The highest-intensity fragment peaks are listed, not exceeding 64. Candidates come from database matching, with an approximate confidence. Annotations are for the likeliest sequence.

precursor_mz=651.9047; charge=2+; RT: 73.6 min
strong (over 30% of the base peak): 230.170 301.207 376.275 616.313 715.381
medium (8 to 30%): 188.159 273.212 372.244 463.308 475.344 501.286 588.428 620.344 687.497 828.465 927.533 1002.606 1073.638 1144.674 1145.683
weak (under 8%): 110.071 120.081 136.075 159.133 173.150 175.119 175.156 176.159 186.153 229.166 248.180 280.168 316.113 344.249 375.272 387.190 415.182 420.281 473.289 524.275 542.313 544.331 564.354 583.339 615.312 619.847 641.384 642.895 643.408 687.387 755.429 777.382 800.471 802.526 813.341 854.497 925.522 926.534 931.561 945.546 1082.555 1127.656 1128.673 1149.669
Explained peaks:
230.170 → whole tag
616.313 → b4
376.275 → y1
715.381 → b5
301.207 → b1
828.465 → b6
475.344 → y2
687.497 → y4
273.212 → a1
588.428 → y3
927.533 → b7
372.244 → b2
501.286 → b3
1002.606 → y7
802.526 → y5
344.249 → y4(2+)
931.561 → y6
473.289 → a3
687.387 → a5
316.113 → internal AED
642.895 → precursor-H2O(2+)
800.471 → a6
415.182 → internal AEDV
First choice: (+229.16)-AAEDVLVK(+229.16)
Estimated confidence: 99%
Modified residues: a TMT 6/10/11-plex tag on the N-terminus and a TMT 6/10/11-plex tag on K8
Monoisotopic mass: 1301.7960 Da
Mass error: -0.9 ppm
Backbone bonds with an ion: 7 of 7

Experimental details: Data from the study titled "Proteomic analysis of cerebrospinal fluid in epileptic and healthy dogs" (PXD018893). Sample from Canis lupus familiaris. Proteins were subjected to digestion with trypsin. Mass spectrometer: Q Exactive Plus.